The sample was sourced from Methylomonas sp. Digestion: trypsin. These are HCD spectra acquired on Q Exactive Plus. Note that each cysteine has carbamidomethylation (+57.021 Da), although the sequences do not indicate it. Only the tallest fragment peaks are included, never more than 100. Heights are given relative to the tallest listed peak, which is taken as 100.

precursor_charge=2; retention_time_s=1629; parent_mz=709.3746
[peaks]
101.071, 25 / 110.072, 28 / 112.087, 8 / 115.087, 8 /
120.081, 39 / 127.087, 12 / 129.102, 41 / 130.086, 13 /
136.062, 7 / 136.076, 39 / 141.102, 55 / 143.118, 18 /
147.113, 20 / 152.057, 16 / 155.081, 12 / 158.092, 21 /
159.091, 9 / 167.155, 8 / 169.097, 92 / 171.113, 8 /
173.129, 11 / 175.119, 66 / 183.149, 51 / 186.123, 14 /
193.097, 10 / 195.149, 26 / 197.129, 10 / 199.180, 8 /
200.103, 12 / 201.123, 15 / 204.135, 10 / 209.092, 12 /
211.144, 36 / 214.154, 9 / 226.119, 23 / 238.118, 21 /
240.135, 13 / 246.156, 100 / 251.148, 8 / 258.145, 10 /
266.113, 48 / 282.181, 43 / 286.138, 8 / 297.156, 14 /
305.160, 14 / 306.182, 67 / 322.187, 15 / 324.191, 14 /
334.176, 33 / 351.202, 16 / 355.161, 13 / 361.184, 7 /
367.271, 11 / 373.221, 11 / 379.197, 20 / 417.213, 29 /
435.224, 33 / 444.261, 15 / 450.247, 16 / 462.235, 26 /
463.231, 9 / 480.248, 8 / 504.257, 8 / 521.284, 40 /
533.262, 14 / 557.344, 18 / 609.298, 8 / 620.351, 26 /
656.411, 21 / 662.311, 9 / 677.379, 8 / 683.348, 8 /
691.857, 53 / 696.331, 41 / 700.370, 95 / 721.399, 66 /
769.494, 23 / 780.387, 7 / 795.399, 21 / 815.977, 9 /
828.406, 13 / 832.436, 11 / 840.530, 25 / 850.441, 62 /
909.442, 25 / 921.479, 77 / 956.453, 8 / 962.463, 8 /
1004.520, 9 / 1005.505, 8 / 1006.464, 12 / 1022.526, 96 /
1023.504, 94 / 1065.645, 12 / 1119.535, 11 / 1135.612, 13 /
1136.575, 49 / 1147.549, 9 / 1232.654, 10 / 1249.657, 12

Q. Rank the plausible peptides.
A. {"APIINNVSTFDAR": "fairly high, 95%"}

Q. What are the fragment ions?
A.
112.09: imm R-NH3
120.08: imm F
141.10: a2
158.09: y1-NH3
169.10: b2
175.12: y1
246.16: y2
282.18: b3
361.18: y3
435.22: internal VSTF
609.30: y5
696.33: y6
700.37: precursor-H2O++
795.40: y7
909.44: y8
1006.46: y9-NH3
1119.54: y10-NH3
1136.58: y10
1249.66: y11